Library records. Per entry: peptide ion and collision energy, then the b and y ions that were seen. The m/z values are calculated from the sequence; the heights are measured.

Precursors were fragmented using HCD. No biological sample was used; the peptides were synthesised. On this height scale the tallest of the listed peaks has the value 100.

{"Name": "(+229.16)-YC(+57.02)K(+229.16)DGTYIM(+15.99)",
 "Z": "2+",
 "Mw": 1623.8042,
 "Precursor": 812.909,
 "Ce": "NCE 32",
 "ms2": [[166.0532,14,"y1"],[279.1373,9,"y2"],[393.2336,10,"b1"],[442.2006,2,"y3"],[513.2781,96,"b4^2+"],[541.7889,6,"b5^2+"],[553.2642,3,"b2"],[592.3127,33,"b6^2+"],[600.2698,1,"y5"],[673.8444,100,"b7^2+"],[730.3864,84,"b8^2+"],[910.5221,1,"b3"],[1025.5491,4,"b4"],[1183.6182,3,"b6"],[1232.5852,2,"y8"],[1346.6815,3,"b7"]]}

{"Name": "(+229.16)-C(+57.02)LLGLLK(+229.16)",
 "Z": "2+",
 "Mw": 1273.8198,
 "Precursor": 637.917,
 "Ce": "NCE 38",
 "ms2": [[376.2757,84,"y1"],[390.2009,100,"b1"],[489.3598,53,"y2"],[503.2849,72,"b2"],[602.4438,22,"y3"],[616.3690,60,"b3"],[659.4653,95,"y4"],[673.3904,49,"b4"],[772.5494,53,"y5"],[786.4745,53,"b5"],[885.6335,34,"y6"],[899.5586,25,"b6"]]}

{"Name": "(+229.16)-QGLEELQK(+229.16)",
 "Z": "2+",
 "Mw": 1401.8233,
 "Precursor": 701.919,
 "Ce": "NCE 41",
 "ms2": [[358.2288,73,"b1"],[376.2757,100,"y1"],[415.2502,61,"b2"],[504.3343,53,"y2"],[528.3343,45,"b3"],[617.4184,47,"y3"],[657.3769,64,"b4"],[746.4610,37,"y4"],[786.4195,97,"b5"],[875.5035,22,"y5"],[899.5035,34,"b6"],[988.5876,7,"y6"],[1027.5621,21,"b7"],[1045.6091,43,"y7"]]}

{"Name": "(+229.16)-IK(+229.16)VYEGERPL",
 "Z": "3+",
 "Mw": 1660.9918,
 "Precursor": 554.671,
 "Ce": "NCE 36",
 "ms2": [[132.1019,12,"y1"],[229.1547,100,"y2"],[343.2543,24,"b1"],[350.7597,50,"b2^2+"],[385.2558,20,"y3"],[400.2939,37,"b3^2+"],[481.8256,37,"b4^2+"],[546.3469,74,"b5^2+"],[571.3198,50,"y5"],[574.8576,37,"b6^2+"],[639.3789,72,"b7^2+"],[660.3797,59,"y9^2+"],[700.3624,16,"y6"],[717.4294,37,"b8^2+"],[863.4258,21,"y7"],[962.4942,12,"y8"]]}

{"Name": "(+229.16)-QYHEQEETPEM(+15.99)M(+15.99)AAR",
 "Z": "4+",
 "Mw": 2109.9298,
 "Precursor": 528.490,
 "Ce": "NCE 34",
 "ms2": [[175.1190,22,"y1"],[232.6179,3,"y4^2+"],[246.1561,15,"y2"],[306.1356,11,"y5^2+"],[317.1932,30,"y3"],[329.6791,7,"b3^2+"],[394.2004,14,"b4^2+"],[419.1833,62,"y7^2+"],[458.2297,29,"b5^2+"],[464.2286,33,"y4"],[469.7072,3,"y8^2+"],[521.2921,16,"b2"],[522.7510,49,"b6^2+"],[587.2723,78,"b7^2+"],[611.2640,40,"y5"],[637.7961,100,"b8^2+"],[740.3066,11,"y6"],[750.8439,21,"b10^2+"],[787.3936,4,"b4"],[837.3593,13,"y7"]]}